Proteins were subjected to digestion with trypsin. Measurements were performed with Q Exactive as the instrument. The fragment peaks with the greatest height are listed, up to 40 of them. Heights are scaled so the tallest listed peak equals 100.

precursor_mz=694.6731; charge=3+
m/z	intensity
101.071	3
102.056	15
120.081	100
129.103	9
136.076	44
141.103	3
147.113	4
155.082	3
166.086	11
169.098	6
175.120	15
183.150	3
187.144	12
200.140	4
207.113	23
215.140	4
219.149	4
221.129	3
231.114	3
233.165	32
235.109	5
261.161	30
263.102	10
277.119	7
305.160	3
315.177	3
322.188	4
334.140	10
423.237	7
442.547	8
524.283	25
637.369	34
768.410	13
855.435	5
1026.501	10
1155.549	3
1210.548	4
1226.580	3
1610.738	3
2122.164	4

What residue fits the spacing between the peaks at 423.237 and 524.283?
Subtraction gives 101.046, which matches the residue mass of threonine (T) (101.048).

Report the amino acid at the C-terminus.
That is arginine (R).

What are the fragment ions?
mz,ion
120.081,imm F
136.076,imm Y
637.369,y_5
233.165,a_2
261.161,b_2
524.283,y_4
207.113,internal-AY-CO
102.056,imm E
175.120,y_1
768.410,y_6
187.144,internal-LT-CO
334.140,internal-FDA
263.102,internal-FD
1026.501,y_9
423.237,y_3
855.435,y_7
235.109,internal-AY
215.140,internal-LT
322.188,y_2
1210.548,b_11-NH3
305.160,y_2-NH3
1226.580,y_11
1155.549,y_10

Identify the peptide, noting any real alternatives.
FLVFDAYAEGNSMLTTFR (high, 99%)

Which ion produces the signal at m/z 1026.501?
mz=1026.501; ion=y_9; description=the last 9 residues (GNSMLTTFR), charge 1+

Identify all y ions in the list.
y1, y2, y3, y4, y5, y6, y7, y9, y10 and y11.

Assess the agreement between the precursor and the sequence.
m/z (calc) = 694.6715; error = +2.2 ppm.

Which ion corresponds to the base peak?
m/z 120.081 represents imm F, namely the immonium ion of phenylalanine.